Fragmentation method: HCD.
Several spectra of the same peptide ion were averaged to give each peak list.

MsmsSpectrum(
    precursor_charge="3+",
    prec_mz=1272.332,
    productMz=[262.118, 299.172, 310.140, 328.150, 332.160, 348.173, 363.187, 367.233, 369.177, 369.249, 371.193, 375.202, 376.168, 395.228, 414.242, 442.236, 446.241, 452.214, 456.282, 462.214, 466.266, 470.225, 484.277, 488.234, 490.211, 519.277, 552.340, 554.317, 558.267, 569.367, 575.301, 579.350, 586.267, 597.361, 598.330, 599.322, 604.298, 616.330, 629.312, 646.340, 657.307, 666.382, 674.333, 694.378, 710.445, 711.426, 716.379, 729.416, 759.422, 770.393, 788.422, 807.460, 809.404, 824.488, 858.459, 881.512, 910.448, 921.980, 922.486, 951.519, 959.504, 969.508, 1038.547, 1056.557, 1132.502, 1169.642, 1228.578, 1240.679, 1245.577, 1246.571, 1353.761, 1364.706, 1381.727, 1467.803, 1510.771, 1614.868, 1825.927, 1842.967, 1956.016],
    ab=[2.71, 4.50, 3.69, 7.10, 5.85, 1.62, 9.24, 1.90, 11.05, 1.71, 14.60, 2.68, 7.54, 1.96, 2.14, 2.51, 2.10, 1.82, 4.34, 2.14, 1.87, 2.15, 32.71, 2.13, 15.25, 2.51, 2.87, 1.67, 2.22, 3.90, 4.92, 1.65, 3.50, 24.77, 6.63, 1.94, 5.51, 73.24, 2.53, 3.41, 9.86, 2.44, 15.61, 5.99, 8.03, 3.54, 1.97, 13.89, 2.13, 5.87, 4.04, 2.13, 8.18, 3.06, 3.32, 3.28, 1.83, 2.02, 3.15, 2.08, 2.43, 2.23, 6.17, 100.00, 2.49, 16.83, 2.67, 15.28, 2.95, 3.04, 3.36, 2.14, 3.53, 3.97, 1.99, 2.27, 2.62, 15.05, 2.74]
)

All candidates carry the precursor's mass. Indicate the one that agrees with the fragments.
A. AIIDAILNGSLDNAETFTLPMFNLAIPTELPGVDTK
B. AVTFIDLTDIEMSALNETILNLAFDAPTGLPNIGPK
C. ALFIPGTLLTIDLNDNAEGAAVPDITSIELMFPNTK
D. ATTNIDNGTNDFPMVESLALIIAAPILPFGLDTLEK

A fits best.

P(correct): 99%
Fragment ions:
ion	m/z
internal-FN	262.118
internal-NLA	299.172
internal-PTE-18	310.140
internal-PTE	328.150
y3	363.187
internal-LPGV	367.233
internal-PGVD	369.177
internal-FNL	375.202
internal-PMF	376.168
b4-18	395.228
internal-FNLA	446.241
a5	456.282
b5-18	466.266
internal-PGVDT	470.225
b5	484.277
internal-PMFN	490.211
y5	519.277
a6	569.367
b6-18	579.350
b6	597.361
y6	616.330
internal-PMFNLA	674.333
b7	710.445
y7	729.416
b8-17	807.460
b8	824.488
y8	858.459
b9	881.512
y17^2+	921.980
y17^2+ M+1	922.486
b10-17	951.519
y9	959.504
y10-18	1038.547
y10	1056.557
y11	1169.642
y12	1240.679
y13	1353.761
b14-17	1364.706
b14	1381.727
y14	1467.803
b15	1510.771
y15	1614.868
y17-17	1825.927
y17	1842.967